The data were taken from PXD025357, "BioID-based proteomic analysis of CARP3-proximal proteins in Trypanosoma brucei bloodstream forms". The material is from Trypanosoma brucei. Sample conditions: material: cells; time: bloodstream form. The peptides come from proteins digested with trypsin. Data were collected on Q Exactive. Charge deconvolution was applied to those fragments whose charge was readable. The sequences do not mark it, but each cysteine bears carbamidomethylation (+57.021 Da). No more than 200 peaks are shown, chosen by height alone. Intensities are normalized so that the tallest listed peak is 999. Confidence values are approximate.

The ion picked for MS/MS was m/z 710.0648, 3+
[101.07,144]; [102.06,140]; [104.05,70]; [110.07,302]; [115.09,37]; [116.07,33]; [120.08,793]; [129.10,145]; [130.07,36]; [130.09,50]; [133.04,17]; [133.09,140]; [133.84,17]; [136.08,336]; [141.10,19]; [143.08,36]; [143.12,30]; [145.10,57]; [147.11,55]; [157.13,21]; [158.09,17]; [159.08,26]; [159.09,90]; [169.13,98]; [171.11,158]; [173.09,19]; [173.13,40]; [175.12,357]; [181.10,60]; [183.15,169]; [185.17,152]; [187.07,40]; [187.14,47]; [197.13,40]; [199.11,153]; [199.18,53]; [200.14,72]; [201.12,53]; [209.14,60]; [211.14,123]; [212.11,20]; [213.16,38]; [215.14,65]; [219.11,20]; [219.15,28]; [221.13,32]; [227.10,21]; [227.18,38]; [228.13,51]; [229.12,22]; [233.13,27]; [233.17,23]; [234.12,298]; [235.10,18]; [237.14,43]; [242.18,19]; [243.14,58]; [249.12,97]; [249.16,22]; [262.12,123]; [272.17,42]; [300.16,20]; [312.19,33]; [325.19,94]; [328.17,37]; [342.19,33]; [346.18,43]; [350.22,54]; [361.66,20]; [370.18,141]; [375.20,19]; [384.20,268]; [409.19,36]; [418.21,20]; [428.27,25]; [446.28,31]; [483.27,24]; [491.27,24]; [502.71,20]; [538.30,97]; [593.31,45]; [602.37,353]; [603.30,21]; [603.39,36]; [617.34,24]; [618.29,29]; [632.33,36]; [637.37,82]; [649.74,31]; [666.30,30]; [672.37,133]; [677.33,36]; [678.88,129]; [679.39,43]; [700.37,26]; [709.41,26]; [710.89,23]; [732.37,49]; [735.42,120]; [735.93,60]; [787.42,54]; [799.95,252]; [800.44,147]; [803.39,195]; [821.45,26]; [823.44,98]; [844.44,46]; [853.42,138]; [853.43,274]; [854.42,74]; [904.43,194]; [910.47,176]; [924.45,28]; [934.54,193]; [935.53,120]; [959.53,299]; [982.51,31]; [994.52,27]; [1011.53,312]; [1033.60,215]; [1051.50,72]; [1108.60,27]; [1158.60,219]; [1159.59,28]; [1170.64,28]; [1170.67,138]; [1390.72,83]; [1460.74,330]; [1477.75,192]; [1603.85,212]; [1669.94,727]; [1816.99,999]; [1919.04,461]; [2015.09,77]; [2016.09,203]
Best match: LPTFAEIVNIELADGTLRR
How sure: near certain, 99%
PTMs: none
Chemical formula: C95H158N26O29
Bonds covered: 9 of 18
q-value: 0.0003
Protein match: Vacuolar proton pump subunit B (Tb11.01.3560, Q383B1)
Position in protein: 54-72
Fragment annotation: y1 (175.12); y5 (602.37); y12^2 (678.88); y13^2 (735.42); y14^2 (799.95); y15 (1669.94); y16 (1816.99); y17^2 (959.53); y18 (2015.09); y18^3 (672.37); b2 (211.14); b3 (312.19); y1-17 (158.09); y6-17 (700.37); a2 (183.15); internal LAD (300.16); internal PTF-18 (328.17); internal PTF (346.18); E immonium (102.06); F immonium (120.08); y13^2 isotope (735.93)